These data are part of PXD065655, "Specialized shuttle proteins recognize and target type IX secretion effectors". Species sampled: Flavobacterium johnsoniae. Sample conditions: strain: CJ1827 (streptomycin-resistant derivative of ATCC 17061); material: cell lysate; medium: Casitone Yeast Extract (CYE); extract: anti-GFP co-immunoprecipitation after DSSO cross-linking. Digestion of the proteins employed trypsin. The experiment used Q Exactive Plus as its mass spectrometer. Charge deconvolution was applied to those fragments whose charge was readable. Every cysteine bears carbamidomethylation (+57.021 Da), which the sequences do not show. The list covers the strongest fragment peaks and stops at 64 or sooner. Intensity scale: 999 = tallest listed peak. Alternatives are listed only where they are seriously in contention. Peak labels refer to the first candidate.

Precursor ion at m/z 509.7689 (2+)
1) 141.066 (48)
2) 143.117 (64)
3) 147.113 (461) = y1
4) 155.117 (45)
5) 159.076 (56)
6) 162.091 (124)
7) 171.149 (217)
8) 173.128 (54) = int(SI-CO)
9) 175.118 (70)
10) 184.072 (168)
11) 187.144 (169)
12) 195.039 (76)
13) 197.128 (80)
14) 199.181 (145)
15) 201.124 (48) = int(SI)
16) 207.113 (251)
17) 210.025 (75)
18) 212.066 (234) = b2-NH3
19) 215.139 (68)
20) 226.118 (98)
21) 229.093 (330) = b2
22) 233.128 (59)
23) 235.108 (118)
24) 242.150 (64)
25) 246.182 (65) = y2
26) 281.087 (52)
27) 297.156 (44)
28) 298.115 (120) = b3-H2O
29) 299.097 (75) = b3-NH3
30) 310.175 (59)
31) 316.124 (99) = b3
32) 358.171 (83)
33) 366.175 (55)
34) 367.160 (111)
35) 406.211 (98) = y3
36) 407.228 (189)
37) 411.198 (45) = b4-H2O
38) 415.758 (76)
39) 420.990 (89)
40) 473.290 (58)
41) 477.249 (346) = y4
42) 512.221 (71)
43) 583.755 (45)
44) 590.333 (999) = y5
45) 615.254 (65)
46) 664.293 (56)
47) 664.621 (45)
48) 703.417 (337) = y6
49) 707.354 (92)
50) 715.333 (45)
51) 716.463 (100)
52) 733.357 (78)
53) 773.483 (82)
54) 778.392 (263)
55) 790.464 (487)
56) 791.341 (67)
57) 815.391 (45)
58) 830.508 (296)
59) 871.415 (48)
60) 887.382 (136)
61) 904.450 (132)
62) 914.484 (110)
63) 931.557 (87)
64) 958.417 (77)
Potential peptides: {"NNSILACVK": 0.99}
Error: -4.4 ppm; Matched intensity: 39%; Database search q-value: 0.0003; Measured neutral mass: 1017.523 Da; Stretches of unproven order: none